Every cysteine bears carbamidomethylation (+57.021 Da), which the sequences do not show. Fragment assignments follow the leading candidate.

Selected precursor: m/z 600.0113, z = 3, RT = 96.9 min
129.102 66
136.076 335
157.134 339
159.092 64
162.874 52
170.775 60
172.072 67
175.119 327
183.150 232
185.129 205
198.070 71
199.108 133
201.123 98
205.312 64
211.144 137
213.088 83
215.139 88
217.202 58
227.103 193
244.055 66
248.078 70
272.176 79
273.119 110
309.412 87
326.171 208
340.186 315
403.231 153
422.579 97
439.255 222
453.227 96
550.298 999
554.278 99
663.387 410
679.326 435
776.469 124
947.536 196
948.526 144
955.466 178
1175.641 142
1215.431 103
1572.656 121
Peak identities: a2 (157.13); internal GN (172.07); y1 (175.12); internal PI-28 (183.15); b2 (185.13); internal PI (211.14); internal DP (213.09); y2-17 (273.12); internal IDP (326.17); y3 (403.23); internal IDPI (439.26); y4 (550.30); y5 (663.39); y6 (776.47); y8 (947.54); y10 (1175.64)
Proposed sequence: AIDPIIDLGNLLFIDR
Probability correct: 99%
Next best: -
Mods: none; Calculated mass: 1797.0036 Da; Mass error: +4.7 ppm; Intensity explained: 55%; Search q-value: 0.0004; Observed mass: 1797.012 Da; Order taken from the database: A1-I2, D3-I6, D7-L8, G9-N10, I14-D15

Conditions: Digestion protease: trypsin. The spectra were recorded with HCD fragmentation.